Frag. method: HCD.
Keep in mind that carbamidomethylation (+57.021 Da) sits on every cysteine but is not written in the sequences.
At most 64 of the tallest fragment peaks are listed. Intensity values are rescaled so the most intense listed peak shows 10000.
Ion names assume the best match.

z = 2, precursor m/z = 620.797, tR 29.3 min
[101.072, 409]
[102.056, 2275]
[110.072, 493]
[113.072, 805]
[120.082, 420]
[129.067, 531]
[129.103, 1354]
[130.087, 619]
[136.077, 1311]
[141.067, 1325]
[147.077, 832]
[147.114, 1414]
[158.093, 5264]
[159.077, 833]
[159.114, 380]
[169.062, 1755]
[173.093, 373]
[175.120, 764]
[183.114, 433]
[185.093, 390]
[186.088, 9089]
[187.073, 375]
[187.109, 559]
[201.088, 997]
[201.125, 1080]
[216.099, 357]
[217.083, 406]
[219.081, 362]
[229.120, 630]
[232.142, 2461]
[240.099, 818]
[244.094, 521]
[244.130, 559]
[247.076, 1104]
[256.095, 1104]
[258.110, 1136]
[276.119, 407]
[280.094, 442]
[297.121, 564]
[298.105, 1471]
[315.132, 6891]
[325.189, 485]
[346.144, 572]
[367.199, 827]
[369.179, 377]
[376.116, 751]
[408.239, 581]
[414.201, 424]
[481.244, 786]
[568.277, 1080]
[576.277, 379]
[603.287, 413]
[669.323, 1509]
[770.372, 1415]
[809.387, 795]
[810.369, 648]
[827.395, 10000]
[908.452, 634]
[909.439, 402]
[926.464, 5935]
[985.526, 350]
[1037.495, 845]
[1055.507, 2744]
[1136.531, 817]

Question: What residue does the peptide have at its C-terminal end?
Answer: K = lysine.

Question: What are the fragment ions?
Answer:
  102.056 imm E
  129.103 y1-H2O
  130.087 y1-NH3
  136.077 imm Y
  141.067 int GT-H2O
  147.114 y1
  158.093 a2
  159.077 int GT
  169.062 b2-NH3
  173.093 int AE-CO
  186.088 b2
  201.088 int AE
  201.125 int EV-CO
  229.120 int EV
  297.121 b3-H2O
  298.105 b3-NH3
  315.132 b3
  367.199 y3
  414.201 b4
  481.244 y4
  568.277 y5
  669.323 y6
  770.372 y7
  809.387 y8-H2O
  810.369 y8-NH3
  827.395 y8
  908.452 y9-H2O
  909.439 y9-NH3
  926.464 y9
  1037.495 y10-H2O
  1055.507 y10

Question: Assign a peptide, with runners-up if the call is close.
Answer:
  NAEVGTTSNGYK 99%

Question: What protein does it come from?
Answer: Desmocollin-2 (DSC2, Q02487), residues 483 to 494.

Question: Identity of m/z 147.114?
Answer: m/z 147.114 is y1: the last residue (K), charge 1+.

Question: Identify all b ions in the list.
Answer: b2, b3 and b4.